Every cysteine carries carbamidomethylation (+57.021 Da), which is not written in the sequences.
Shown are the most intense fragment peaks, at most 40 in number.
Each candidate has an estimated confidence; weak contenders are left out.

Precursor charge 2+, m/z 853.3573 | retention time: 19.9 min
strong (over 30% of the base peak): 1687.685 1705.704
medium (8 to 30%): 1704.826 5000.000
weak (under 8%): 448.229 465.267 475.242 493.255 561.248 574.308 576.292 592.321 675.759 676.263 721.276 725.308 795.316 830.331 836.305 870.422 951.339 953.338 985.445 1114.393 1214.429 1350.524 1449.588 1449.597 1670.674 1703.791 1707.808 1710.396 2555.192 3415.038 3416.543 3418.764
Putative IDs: {"QQVHVYDDCPECR": "strong, 90%"}
Chemical formula: C69H104N22O25S2 | Calculated monoisotopic mass: 1704.6984 Da | Error: +0.9 ppm | Share of listed intensity explained: 49% | Cleavages seen: 8 of 12 | Protein: Uncharacterized protein (EDS130_LOCUS29564, A0A813WES8) | Location: 241-253 | Order taken from the database: P10-R13
Fragment annotation: {"561.248": "y4", "721.276": "y5", "836.305": "y6", "951.339": "y7", "1114.393": "y8", "1350.524": "y10", "675.759": "y10^2", "1449.588": "y11", "725.308": "y11^2", "493.255": "b4", "592.321": "b5", "870.422": "b7", "985.445": "b8", "475.242": "b4-H2O", "574.308": "b5-H2O", "1705.704": "p", "676.263": "y10^2 isotope"}

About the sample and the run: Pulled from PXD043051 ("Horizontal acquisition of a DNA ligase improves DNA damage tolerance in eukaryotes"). Species sampled: Adineta vaga. The sample: material: whole animal soluble protein extract. The digest was prepared with trypsin. Analysis was carried out on timsTOF Pro.